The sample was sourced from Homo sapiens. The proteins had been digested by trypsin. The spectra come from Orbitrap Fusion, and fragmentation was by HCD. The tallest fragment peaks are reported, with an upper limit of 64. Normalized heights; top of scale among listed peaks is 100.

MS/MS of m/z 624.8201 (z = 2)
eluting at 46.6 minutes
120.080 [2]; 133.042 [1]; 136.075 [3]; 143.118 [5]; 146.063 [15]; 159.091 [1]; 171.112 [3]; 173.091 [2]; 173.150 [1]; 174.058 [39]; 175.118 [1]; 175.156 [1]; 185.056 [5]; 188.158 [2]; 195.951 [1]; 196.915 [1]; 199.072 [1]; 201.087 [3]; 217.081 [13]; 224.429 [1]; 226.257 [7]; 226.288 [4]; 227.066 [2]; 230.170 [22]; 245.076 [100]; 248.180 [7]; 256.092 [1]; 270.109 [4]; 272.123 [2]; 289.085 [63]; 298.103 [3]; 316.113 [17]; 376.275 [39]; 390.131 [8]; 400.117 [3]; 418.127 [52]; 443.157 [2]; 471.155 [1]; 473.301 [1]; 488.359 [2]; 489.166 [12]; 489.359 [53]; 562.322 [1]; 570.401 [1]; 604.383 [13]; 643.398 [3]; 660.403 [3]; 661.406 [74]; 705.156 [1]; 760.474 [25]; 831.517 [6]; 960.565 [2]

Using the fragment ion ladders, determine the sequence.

The precursor m/z of 624.8201 at charge 2+ translates to a neutral mass of 1247.626 Da.

y series, C-terminal end first, starting from the mass of water plus a proton (19.018):
y1 376.275: +357.257 = K(+229.16)
y2 489.359: +113.084 = L/I
y3 604.383: +115.024 = D
y4 661.406: +57.023 = G
y5 760.474: +99.068 = V
y6 831.517: +71.043 = A
From: last y ion; to: whole peptide (MH+); difference: 417.12 = a gap, not read here

Stepping through the b ions from the N-terminus, beginning from a proton (1.007):
b1 174.058: +173.051 = M with the terminal +42.01
b2 289.085: +115.027 = D
b3 418.127: +129.042 = E
b4 489.166: +71.039 = A

The peptide in the match is (ac)-MDEAVGDLK(tmt), at 1247.627 Da by calculation. The mass differences alone cannot distinguish L from I.

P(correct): 99%
Ions assigned:
| m/z | ion |
|---|---|
| 143.118 | AV-CO internal |
| 146.063 | a1 |
| 171.112 | AV internal |
| 173.091 | EA-CO internal |
| 174.058 | b1 |
| 201.087 | EA internal |
| 217.081 | DE-CO internal |
| 227.066 | DE-H2O internal |
| 230.170 | cleaved tag |
| 245.076 | DE internal |
| 272.123 | VGD internal |
| 289.085 | b2 |
| 298.103 | DEA-H2O internal |
| 316.113 | DEA internal |
| 376.275 | y1 |
| 390.131 | a3 |
| 400.117 | b3-H2O |
| 418.127 | b3 |
| 471.155 | b4-H2O |
| 489.166 | b4 |
| 489.359 | y2 |
| 604.383 | y3 |
| 643.398 | y4-H2O |
| 661.406 | y4 |
| 760.474 | y5 |
| 831.517 | y6 |